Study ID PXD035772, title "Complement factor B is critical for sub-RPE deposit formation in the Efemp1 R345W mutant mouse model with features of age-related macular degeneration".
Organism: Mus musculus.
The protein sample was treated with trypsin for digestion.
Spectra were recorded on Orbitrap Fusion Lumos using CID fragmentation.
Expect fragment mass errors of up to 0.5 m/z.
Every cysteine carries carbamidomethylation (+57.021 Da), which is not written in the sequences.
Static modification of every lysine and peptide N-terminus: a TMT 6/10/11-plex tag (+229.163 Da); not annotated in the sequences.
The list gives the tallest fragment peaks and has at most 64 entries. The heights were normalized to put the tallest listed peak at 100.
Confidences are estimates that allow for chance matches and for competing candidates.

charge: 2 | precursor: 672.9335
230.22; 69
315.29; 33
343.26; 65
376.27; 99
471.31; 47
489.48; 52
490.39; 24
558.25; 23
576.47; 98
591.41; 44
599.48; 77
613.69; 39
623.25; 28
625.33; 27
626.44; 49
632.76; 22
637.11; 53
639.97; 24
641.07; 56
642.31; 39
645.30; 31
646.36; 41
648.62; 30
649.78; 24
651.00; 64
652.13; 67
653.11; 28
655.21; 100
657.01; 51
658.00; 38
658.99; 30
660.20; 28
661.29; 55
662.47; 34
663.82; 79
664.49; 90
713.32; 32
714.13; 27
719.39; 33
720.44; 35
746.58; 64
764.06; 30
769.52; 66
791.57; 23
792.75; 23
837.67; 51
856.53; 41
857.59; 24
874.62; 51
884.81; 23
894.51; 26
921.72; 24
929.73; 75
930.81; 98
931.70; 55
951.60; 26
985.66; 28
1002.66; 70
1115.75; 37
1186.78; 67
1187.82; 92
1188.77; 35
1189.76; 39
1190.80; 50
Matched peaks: y1 (376.27) | y2 (489.48) | y3 (576.47) | y5 (746.58) | y6 (874.62) | y7 (1002.66) | b1 (343.26) | b2 (471.31) | b3 (599.48) | b5 (769.52) | b6 (856.53) | y7-NH3 (985.66) | b7-H2O (951.60) | a1 (315.29) | p-H2O²⁺ (663.82)
Top candidate: LQQAVSLK
Estimated confidence: 98%
PTMs: only the fixed ones | Molecular formula: C55[13C]8H111N13[15N]2O16 | Calculated mass: 1343.8542 Da | Error: -1.3 ppm | Organism: Mus musculus